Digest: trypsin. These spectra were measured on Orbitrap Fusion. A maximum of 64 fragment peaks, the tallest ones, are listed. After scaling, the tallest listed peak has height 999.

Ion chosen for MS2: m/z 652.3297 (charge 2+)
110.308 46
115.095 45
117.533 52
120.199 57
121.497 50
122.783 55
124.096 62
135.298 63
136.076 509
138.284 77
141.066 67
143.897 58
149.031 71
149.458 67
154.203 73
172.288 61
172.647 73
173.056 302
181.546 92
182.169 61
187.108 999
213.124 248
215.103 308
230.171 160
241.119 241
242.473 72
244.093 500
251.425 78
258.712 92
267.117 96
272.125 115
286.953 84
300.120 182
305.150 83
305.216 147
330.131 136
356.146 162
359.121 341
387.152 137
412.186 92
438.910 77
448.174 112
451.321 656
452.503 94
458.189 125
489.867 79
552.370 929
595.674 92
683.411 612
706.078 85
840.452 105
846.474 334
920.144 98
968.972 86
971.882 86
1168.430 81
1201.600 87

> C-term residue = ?
It is lysine (K).

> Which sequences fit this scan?
DVDGAYMTK[+304.2071]
P(correct): 99%

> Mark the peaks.
451.321 y1 +K[+304.2071], 552.370 y2 +T, 683.411 y3 +M, 846.474 y4 +Y, 215.103 b2 +DV, 330.131 b3 +D, 387.152 b4 +G, 458.189 b5 +A, 187.108 a2, 173.056 internal-DG, 244.093 internal-DGA, 272.125 internal-VDG, 136.076 immonium Y, 305.216 cleaved tag

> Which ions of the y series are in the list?
y1, y2, y3 and y4.

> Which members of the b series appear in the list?
b2, b3, b4 and b5.

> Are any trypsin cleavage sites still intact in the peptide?
Count: 0.

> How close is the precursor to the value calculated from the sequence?
The error is -0.2 ppm, given a calculated m/z of 652.3298.